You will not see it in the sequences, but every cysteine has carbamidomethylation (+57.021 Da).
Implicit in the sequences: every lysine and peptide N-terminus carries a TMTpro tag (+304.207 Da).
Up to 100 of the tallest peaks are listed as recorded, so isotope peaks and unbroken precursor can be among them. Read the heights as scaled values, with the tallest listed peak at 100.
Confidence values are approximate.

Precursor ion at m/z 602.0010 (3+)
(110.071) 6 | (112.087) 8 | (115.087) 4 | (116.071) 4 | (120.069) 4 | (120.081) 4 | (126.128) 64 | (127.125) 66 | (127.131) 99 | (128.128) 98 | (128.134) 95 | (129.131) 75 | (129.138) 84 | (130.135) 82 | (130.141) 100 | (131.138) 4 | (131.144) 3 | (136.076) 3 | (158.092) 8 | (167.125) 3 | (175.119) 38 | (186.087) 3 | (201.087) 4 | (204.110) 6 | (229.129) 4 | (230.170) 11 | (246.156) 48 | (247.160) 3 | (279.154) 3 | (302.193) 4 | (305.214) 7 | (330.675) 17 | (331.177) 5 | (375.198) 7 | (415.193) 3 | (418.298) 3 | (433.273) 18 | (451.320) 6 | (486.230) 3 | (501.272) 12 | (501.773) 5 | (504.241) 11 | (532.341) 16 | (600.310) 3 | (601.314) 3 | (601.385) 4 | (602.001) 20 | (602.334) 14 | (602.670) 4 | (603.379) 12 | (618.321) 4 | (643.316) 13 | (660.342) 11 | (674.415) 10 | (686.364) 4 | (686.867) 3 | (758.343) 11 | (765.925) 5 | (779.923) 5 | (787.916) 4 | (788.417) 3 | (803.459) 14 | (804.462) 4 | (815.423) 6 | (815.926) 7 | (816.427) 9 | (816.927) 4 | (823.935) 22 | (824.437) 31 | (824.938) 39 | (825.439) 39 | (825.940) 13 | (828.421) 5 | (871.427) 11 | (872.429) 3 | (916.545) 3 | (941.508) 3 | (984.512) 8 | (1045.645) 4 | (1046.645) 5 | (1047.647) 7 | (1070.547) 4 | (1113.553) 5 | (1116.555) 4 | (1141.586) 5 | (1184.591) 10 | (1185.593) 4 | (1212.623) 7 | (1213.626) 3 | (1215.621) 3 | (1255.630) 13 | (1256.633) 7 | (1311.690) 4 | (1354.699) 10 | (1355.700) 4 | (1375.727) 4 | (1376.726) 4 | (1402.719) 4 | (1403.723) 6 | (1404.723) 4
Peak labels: 175.119 y1 +R, 246.156 y2 +A, 375.198 y3 +E, 504.241 y4 +E, 660.342 y5 +R, 330.675 y5++, 501.272 y8++ +LLD, 686.364 y12++, 433.273 b1 +Q, 532.341 b2 +V, 674.415 b4 +AA, 803.459 b5 +E, 916.545 b6 +L, 779.923 b11++, 158.092 y1-NH3, 229.129 y2-NH3, 486.230 y4-H2O, 643.316 y5-NH3, 758.343 y6-NH3, 871.427 y7-NH3, 984.512 y8-NH3, 1113.553 y9-NH3, 1184.591 y10-NH3, 1255.630 y11-NH3, 1354.699 y12-NH3, 602.001 precursor+++, 201.087 internal AE, 415.193 internal REE, 112.087 imm(R-NH3), 305.214 cleaved tag, 126.128 reporter ion, 127.125 reporter ion, 127.131 reporter ion, 128.128 reporter ion, 128.134 reporter ion, 129.131 reporter ion, 129.138 reporter ion, 130.135 reporter ion, 130.141 reporter ion, 131.138 reporter ion, 131.144 reporter ion, 247.160 y2 iso1, 331.177 y5++ iso1, 501.773 y8++ iso1, 602.334 precursor+++ iso1, 602.670 precursor+++ iso2, 686.867 y12++ iso1, 804.462 b5 iso1, 872.429 y7-NH3 iso1, 1185.593 y10-NH3 iso1, 1256.633 y11-NH3 iso1, 1355.700 y12-NH3 iso1
Peptide call: QVAAELLDREEAR, near certain
Modifications: only the fixed ones
Formula: C70[13C]7H131N21[15N]2O26
Calculated monoisotopic mass: 1802.9811 Da
Mass error: +0.0 ppm
Share of listed intensity explained: 77%
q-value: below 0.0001
Protein match: Protein FRA10AC1 (FRA10AC1, Q70Z53)
Protein's organism: Homo sapiens
Observed mass: 1802.981 Da

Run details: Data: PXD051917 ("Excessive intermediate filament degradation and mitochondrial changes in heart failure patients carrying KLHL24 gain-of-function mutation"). This one is from Homo sapiens. The peptides result from digestion with trypsin. How were the spectra acquired? On Orbitrap Exploris 480, using HCD.